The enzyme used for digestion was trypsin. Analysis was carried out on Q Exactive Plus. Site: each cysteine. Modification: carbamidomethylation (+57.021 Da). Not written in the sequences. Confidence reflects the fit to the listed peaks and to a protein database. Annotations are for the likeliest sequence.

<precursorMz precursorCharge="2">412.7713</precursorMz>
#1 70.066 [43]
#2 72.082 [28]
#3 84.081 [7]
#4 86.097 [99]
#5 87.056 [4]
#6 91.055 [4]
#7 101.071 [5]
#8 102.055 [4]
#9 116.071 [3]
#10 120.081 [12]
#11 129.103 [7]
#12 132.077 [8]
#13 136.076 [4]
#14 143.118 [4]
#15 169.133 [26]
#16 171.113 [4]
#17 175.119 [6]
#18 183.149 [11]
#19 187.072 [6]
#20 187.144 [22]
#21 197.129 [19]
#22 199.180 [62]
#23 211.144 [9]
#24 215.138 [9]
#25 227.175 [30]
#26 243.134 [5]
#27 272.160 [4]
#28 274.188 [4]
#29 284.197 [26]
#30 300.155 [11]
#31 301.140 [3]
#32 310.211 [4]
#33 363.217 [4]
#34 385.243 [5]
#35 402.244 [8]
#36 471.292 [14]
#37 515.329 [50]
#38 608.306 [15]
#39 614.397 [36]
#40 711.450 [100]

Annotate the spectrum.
{"y1+": 175.119, "y2+": 274.188, "y3+": 402.244, "y4+": 515.329, "y5+": 614.397, "y6+": 711.450, "b2+": 211.144, "b3+": 310.211, "a2+": 183.149, "int. PV-CO": 169.133, "int. PV": 197.129, "Imm-P": 70.066, "Imm-V": 72.082, "Imm-L/I": 86.097, "Imm-Q": 101.071}

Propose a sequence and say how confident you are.
LPVLQVR
Est. probability: 0.99
Alternatives: none

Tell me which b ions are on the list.
b2 and b3.

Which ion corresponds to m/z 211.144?
At m/z 211.144: b2+, corresponding to the first 2 residues (LP), charge 1+.

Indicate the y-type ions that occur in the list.
y1, y2, y3, y4, y5 and y6.

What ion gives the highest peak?
m/z 711.450 = y6+; the last 6 residues (PVLQVR), charge 1+.